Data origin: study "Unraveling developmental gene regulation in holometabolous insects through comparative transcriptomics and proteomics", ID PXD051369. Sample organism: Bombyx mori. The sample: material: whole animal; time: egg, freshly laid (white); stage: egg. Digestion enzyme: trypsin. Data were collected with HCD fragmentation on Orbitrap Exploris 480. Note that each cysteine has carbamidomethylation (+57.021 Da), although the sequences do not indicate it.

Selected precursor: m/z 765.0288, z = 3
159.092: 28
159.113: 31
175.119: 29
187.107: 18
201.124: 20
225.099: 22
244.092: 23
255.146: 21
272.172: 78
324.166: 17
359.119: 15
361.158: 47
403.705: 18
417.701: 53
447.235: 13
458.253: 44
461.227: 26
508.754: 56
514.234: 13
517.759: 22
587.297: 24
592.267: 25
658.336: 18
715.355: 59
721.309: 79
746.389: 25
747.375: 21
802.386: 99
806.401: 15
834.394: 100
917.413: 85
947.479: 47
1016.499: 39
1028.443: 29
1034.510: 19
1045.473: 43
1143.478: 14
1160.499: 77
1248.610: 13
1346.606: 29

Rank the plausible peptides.
SHVHMELISVDQDSGAEWPR 99%

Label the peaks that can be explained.
imm. W	159.092
int. SV-CO	159.113
y1	175.119
int. SV	187.107
int. IS	201.124
b2	225.099
int. DQ	244.092
y2-NH3	255.146
y2	272.172
b3	324.166
int. DQD	359.119
b6^2+	361.158
b7^2+	417.701
y3	458.253
b4	461.227
b9-H2O^2+	508.754
y9-H2O^2+	514.234
b9^2+	517.759
y4	587.297
b5	592.267
y5	658.336
y6	715.355
b6	721.309
y7	802.386
a7	806.401
b7	834.394
y8	917.413
b8	947.479
b9-H2O	1016.499
y9-NH3	1028.443
b9	1034.510
y9	1045.473
y10-NH3	1143.478
y10	1160.499
b11	1248.610
y12	1346.606

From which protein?
Vitellogenin (VG, Q27309), residues 292 to 311 (other genes whose proteins hold it: 1).

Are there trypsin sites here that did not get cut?
No, none.